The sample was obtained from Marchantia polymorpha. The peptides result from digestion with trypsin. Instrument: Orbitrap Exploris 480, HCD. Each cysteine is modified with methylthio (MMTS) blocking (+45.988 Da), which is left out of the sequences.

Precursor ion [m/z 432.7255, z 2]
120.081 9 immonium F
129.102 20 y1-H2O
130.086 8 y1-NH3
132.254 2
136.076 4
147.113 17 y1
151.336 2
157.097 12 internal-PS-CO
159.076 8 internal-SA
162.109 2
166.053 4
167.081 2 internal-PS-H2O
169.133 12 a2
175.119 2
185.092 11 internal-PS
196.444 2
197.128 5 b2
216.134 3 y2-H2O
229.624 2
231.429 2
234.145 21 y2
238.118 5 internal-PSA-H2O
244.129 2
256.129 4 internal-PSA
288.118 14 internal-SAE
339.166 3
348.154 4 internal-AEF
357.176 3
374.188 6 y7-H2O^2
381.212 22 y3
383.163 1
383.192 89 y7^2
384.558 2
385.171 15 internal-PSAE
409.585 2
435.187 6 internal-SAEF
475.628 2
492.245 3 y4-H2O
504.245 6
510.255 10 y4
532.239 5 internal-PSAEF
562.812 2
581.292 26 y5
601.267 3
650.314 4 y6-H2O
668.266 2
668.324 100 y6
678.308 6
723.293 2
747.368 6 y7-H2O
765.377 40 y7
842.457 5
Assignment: VPSAEFSK
Chance of being right: 99%
Alternative assignments: n/a
Theoretical neutral mass: 863.4389 Da
Bonds covered: 7 of 7
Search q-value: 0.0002
Observed mass: 863.436 Da